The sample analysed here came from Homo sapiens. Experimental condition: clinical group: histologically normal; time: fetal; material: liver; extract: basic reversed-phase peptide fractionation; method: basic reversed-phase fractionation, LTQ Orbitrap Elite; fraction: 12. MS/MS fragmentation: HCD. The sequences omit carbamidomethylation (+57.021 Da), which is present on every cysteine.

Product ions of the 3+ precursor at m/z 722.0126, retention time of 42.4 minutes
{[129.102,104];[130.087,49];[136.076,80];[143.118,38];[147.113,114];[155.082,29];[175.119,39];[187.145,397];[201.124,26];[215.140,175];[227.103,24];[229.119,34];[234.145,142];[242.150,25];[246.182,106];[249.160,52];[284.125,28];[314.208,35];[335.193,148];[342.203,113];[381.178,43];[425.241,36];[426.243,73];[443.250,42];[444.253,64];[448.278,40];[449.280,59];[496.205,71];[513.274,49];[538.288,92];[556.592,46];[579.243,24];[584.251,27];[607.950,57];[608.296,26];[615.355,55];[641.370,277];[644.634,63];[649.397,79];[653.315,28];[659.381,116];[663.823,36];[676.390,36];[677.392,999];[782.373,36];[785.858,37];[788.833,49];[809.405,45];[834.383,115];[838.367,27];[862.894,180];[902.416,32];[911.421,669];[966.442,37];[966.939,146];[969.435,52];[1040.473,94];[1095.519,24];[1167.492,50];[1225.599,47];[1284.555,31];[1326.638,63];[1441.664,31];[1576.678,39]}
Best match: TLQPGPEDTGKACGVDYEVK (prob. 0.99)
PTMs: only the fixed ones; Molecular formula: C92H146N24O34S; Mass error: +0.3 ppm; Bond coverage: 15 of 19; Source protein: Beta-arrestin-1 (ARRB1, P49407); Position in protein: 128-147; Taxon: Homo sapiens; Neutral mass: 2163.016 Da; Residues whose order the peaks leave open: T1-L2, G10-K11, G14-V15, Y17-E18
Marked peaks:
147.113  y1
246.182  y2
538.288  y4
653.315  y5
809.405  y7
969.435  y8
1040.473  y9
1225.599  y11
1326.638  y12
663.823  y12^2
1441.664  y13
785.858  y14^2
834.383  y15^2
862.894  y16^2
911.421  y17^2
607.950  y17^3
215.140  b2
129.102  y1-18
130.087  y1-17
902.416  y17-18^2
966.442  y18-18^2
966.939  y18-17^2
187.145  a2
155.082  internal PG
201.124  internal EV-28
227.103  internal PE
229.119  internal EV
242.150  internal LQ
284.125  internal GPE
381.178  internal PGPE
496.205  internal PGPED
136.076  Y immonium